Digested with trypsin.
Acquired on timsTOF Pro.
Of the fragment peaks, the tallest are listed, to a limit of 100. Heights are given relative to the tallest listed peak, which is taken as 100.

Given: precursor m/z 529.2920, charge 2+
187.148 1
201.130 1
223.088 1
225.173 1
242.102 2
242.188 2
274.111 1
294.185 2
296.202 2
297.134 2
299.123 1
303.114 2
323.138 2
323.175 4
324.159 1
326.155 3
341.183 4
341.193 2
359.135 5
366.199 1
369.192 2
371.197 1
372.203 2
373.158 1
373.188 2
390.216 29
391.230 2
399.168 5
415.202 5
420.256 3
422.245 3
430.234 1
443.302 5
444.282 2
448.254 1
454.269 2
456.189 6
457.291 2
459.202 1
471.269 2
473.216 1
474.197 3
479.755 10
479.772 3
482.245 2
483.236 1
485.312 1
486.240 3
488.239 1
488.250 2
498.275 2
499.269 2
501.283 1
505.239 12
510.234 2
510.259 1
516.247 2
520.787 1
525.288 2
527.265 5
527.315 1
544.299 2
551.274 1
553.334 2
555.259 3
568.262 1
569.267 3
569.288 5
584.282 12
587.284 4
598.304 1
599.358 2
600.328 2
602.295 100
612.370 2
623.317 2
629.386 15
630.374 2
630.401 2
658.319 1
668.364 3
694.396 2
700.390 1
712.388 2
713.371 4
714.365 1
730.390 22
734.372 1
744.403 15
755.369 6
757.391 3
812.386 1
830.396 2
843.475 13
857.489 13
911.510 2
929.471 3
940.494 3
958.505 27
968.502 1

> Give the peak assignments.
* 390.216 = y3 +WGK
* 505.239 = y4 +D
* 602.295 = y5 +P
* 730.390 = y6 +K
* 843.475 = y7 +L
* 422.245 = y7²⁺
* 958.505 = y8 +D
* 479.755 = y8²⁺
* 553.334 = b5
* 668.364 = b6 +D
* 372.203 = y3-H2O
* 373.188 = y3-NH3
* 584.282 = y5-H2O
* 713.371 = y6-NH3
* 940.494 = y8-H2O
* 242.188 = internal-LK
* 341.183 = internal-KPD
* 359.135 = internal-DWG
* 399.168 = internal-PDW
* 454.269 = internal-DLKP
* 456.189 = internal-PDWG
* 527.265 = internal-KPDW

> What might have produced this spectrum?
  VDLKPDWGK	0.99

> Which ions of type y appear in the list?
y3, y4, y5, y6, y7 and y8.

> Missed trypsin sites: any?
There are none.

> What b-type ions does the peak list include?
b5 and b6.